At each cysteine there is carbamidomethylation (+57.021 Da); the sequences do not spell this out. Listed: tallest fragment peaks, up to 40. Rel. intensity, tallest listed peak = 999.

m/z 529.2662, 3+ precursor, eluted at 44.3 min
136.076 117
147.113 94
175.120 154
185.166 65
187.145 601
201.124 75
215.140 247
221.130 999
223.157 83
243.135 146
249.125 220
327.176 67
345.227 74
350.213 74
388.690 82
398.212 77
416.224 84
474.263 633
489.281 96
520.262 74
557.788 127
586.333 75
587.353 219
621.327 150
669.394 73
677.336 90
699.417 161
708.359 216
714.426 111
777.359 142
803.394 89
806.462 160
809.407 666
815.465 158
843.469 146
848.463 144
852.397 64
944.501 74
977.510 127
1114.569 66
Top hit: TLEQHENFIEVAR [90%]
Modifications: none | Molecular formula: C69H108N20O23 | Calculated mass: 1584.7896 Da | Precursor error: -8.1 ppm | Cleavages seen: 7 of 12 | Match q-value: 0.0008 | Protein: Ankyrin-1 (ANK1, A0A6J2DGM0) | Species: Zalophus californianus | Measured neutral mass: 1584.777 Da
Matched peaks: 175.120 y1 +R, 345.227 y3 +VA, 587.353 y5 +IE, 848.463 y7 +NF, 977.510 y8 +E, 1114.569 y9 +H, 557.788 y9 2+, 215.140 b2 +TL, 416.224 y7-NH3 2+, 677.336 y11-H2O 2+, 187.145 a2

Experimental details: Taxonomy: Zalophus californianus. Recorded for this sample: material: cerebrospinal fluid; setting: stranded animals in rehabilitation, collected post-mortem. For digestion, trypsin was used. Mass spectrometer: Orbitrap Fusion Lumos.